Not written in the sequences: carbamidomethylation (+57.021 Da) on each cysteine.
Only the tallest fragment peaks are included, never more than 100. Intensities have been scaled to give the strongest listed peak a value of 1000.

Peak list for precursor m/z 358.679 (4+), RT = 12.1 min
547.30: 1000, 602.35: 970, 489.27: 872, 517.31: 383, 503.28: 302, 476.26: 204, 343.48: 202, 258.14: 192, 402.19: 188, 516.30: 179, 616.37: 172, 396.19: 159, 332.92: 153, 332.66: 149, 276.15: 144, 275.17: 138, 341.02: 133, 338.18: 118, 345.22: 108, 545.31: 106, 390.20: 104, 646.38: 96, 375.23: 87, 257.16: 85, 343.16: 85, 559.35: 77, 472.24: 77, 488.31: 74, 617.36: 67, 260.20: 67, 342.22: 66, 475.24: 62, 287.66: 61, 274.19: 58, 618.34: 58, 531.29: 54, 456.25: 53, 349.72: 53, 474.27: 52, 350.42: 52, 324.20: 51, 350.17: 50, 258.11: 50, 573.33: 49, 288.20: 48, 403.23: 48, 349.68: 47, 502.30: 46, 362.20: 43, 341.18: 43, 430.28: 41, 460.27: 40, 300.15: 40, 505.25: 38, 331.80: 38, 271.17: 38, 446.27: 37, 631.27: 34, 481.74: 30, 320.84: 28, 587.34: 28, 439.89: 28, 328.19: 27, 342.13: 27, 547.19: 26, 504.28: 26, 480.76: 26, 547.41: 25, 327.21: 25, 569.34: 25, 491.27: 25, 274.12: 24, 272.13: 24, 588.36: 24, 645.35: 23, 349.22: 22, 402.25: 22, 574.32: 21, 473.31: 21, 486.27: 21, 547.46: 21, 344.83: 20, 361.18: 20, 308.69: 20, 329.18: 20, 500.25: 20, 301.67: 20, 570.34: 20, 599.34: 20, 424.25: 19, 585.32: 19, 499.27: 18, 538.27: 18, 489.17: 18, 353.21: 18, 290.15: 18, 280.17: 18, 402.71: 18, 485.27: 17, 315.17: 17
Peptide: NLEDRTEVHYR
Posterior probability: 0.90
PTMs: none | Calculated monoisotopic mass: 1430.6902 Da | Intensity explained: 7% | Backbone bonds with an ion: 8 of 10 | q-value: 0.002 | Measured neutral mass: 1430.687 Da
Annotation: 402.19 [y9^3], 338.18 [y2], 472.24 [y7-17^2], 475.24 [y3], 287.66 [y4^2], 320.84 [y7^3], 439.89 [y10^3], 480.76 [y7^2], 329.18 [a3], 538.27 [y8^2], 402.71 [y6^2]

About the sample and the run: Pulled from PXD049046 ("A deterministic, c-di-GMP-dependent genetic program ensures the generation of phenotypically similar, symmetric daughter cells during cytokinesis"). The biological source of the sample is Myxococcus xanthus. The sample: material: cells; treatment: biotin 100 µM and cephalexin 35 µg/ml; time: 4 h; medium: 1% CTT liquid medium; extract: streptavidin enrichment of biotinylated proteins, on-bead tryptic digest. The peptides result from digestion with trypsin. The peptide ions were fragmented by HCD; the mass spectrometer was Orbitrap Exploris 480.